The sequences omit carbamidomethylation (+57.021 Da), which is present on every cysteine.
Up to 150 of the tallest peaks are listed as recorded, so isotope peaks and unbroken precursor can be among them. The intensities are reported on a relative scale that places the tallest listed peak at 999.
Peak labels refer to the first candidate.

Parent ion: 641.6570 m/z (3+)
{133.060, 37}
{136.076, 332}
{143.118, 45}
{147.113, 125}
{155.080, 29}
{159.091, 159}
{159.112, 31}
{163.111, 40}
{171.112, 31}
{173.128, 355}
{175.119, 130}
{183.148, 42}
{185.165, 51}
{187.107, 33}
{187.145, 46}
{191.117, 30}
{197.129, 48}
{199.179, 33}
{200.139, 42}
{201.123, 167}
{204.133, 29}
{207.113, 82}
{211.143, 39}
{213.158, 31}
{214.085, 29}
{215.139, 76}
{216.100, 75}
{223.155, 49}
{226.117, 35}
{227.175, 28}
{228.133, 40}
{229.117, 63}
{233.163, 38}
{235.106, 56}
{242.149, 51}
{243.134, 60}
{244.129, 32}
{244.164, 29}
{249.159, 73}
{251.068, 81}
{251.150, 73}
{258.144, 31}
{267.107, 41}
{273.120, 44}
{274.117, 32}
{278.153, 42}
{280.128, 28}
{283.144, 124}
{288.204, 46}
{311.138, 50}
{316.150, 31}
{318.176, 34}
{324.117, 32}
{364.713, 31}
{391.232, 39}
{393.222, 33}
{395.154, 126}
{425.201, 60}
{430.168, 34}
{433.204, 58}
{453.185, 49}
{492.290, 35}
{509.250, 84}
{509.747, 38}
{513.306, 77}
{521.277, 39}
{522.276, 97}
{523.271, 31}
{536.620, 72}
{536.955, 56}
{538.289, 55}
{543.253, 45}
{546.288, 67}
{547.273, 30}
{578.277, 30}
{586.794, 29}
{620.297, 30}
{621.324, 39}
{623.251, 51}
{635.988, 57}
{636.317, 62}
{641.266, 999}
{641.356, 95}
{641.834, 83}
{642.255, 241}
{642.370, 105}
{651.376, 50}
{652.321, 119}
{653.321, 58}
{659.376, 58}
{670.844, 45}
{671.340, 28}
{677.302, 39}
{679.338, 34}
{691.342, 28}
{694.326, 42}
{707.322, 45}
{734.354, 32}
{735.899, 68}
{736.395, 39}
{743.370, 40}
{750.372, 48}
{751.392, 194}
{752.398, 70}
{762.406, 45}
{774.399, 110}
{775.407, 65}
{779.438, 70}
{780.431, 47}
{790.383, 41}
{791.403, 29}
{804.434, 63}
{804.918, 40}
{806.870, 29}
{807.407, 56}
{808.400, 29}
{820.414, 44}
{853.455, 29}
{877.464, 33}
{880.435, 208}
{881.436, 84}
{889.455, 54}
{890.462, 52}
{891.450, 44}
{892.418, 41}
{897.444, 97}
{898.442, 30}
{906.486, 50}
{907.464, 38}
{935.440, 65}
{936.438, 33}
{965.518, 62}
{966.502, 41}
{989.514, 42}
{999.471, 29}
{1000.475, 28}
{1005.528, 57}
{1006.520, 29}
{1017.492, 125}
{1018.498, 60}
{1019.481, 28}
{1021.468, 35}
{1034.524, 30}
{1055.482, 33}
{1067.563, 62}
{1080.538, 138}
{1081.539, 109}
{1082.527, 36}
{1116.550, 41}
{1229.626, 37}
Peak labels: immonium W (159.091) | y1 (175.119) | y3 (393.222) | a3 (425.201) | b3 (453.185) | internal-HLQL (492.290) | y8^2 (509.250) | y8^2 iso1 (509.747) | y4 (521.277) | b8^2 (522.276) | y13^3 (536.620) | y13^3 iso1 (536.955) | b9-NH3^2 (578.277) | b9^2 (586.794) | parent-NH3^3 (635.988) | parent-NH3^3 iso1 (636.317) | y5 (652.321) | y5 iso1 (653.321) | y11-NH3^2 (670.844) | y11-NH3^2 iso1 (671.340) | b5-NH3 (677.302) | b5 (694.326) | y6-NH3 (734.354) | y12^2 (735.899) | y12^2 iso1 (736.395) | y6 (751.392) | y6 iso1 (752.398) | b6-NH3 (790.383) | y13^2 (804.434) | b6 (807.407) | y7 (880.435) | y7 iso1 (881.436) | b7-NH3 (889.455) | b7-NH3 iso1 (890.462) | b7 (906.486) | y8-H2O (999.471) | y8-H2O iso1 (1000.475) | y8 (1017.492) | y8 iso1 (1018.498) | y9 (1116.550) | y10 (1229.626)
Best candidate: WEHLQLVHEVMQFAR [fairly high]
Mods: none
Formula: C88H131N25O22S
Error: -6.7 ppm
Explained intensity: 27%
Order taken from the database: W1-E2, L4-Q5, F13-A14

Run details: This sample is of Pocillopora acuta origin. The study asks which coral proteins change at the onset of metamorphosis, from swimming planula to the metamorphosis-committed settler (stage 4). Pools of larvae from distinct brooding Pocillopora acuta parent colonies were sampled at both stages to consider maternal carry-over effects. Conditions of this sample: material: whole larvae (pool of 10); time: stage 4 settler. The digesting enzyme was trypsin. For these measurements the instrument was Q Exactive HF and fragmentation was done by HCD.